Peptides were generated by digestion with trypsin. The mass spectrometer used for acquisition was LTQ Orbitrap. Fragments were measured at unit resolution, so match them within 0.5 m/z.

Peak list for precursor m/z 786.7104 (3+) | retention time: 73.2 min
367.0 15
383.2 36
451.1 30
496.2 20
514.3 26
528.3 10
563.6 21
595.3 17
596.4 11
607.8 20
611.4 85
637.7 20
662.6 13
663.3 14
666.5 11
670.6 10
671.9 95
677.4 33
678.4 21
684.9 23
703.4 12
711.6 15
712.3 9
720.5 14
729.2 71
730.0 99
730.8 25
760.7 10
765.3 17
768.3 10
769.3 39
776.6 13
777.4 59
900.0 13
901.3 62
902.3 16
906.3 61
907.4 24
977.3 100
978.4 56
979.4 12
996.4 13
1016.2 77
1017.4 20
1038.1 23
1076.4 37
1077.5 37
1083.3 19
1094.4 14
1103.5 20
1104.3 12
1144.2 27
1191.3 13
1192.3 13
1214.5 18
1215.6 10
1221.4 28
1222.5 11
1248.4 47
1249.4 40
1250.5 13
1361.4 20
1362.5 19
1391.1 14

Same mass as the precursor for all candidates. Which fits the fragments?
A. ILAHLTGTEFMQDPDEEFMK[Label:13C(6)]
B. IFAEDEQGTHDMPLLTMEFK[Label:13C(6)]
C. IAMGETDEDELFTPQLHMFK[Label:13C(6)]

Candidate A. Compare the matched b and y ions: 16 for A, 2 for B and 2 for C.

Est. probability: 0.99
Explained peaks: 671.9 b12²⁺; 1016.2 y8; 729.2 b13²⁺; 901.3 y7; 906.3 y15²⁺; 777.4 b14²⁺; 451.1 y7²⁺; 1144.2 y9; 1038.1 b18²⁺; 1103.5 b19²⁺; 607.8 b11²⁺; 1083.3 b10; 1214.5 b11; 902.3 y7 13C; 711.6 y11²⁺; 1094.4 b19-H2O²⁺; 776.6 y12²⁺; 662.6 b12-H2O²⁺; 900.0 b16²⁺; 1215.6 b11 13C